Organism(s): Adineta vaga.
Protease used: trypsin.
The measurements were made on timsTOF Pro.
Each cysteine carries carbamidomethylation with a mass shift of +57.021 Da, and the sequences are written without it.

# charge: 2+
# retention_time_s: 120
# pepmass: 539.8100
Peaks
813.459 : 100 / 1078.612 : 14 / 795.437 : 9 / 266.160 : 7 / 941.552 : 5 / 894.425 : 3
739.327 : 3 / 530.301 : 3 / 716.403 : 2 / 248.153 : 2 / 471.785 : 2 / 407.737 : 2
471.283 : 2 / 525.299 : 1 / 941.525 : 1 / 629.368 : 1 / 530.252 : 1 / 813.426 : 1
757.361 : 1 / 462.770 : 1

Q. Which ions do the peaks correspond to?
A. 813.459 = y7 | 1078.612 = precursor | 795.437 = y7-H2O | 266.160 = b2 | 941.552 = y8 | 530.301 = y4 | 716.403 = y6 | 248.153 = b2-H2O | 471.283 = y8²⁺ | 525.299 = internal-PSVIQ | 629.368 = y5 | 462.770 = y8-NH3²⁺

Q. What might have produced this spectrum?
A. HKPSVIQNR (confident, 99%)

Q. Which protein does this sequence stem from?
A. NADP-dependent oxidoreductase domain-containing protein (EDS130_LOCUS12796, A0A815Y5N7, Adineta ricciae), residues 175 to 183; it is shared, with other genes numbering 13.

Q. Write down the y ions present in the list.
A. y4, y5, y6, y7 and y8.

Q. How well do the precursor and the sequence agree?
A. The error is +1.0 ppm relative to the theoretical m/z of 539.8094.